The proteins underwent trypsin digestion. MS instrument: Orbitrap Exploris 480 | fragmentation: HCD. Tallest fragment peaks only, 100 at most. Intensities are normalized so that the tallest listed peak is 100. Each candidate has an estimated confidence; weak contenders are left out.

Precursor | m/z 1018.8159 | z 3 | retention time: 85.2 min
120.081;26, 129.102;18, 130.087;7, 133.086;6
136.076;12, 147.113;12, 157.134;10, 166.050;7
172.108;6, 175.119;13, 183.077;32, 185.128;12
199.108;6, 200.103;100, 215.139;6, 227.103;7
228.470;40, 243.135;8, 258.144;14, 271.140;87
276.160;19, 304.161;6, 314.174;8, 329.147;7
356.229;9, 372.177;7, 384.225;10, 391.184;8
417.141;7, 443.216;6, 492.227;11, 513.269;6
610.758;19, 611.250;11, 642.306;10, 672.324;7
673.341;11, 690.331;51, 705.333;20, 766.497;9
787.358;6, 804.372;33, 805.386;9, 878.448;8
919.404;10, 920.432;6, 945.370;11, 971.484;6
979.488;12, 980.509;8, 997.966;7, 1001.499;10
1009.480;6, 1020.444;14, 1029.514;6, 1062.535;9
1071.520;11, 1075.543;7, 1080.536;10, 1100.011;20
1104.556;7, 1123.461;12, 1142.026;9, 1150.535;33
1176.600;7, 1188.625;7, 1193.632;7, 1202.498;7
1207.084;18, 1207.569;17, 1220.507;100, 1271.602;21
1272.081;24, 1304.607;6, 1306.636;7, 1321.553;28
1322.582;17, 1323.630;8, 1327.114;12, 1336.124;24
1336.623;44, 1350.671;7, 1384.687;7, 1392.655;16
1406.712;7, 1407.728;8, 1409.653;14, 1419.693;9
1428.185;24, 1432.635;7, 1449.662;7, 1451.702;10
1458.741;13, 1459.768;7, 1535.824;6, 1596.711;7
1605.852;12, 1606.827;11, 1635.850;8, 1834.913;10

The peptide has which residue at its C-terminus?
Lysine, K.

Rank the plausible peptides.
AQALEELTGFRELFQTPCTDNPTTDEK
P(correct): 99%

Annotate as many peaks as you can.
  200.10 b2
  1220.51 y11
  271.14 b3
  690.33 y6
  1336.62 y23^2 M+1
  804.37 y7
  1150.54 y20^2
  183.08 b2-17
  1321.55 y12
  120.08 imm F
  1336.12 y23^2
  1428.19 y25^2
  1271.60 y22^2
  1100.01 y19^2
  610.76 y11^2
  276.16 y2
  1207.08 y21^2
  129.10 y1-18
  1392.66 y24^2
  1020.44 y9
  258.14 y2-18
  1458.74 b13
  1605.85 b14
  185.13 internal AL
  147.11 y1
  1123.46 y10
  1327.11 y23-18^2
  492.23 y4
  673.34 b12^2
  1834.91 b16
  642.31 b6
  919.40 y8
  384.23 b4
  157.13 internal AL-28
  1142.03 y20-17^2
  356.23 a4
  314.17 internal ALE
  391.18 y3
  243.14 internal LE
  1323.63 b24-18^2
  417.14 internal PCTD
  1596.71 y14
  1202.50 y11-18
  372.18 internal LEE
  672.32 y6-18
  130.09 y1-17
  997.97 y17^2
  199.11 internal TP
  172.11 a2
  513.27 b5
  443.22 internal ALEE
  215.14 internal LT
  1009.48 b18-17^2
  787.36 y7-17

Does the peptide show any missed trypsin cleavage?
1, on the C-terminal side of R11.

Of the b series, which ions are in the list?
b2, b3, b4, b5, b6, b12, b13, b14 and b16.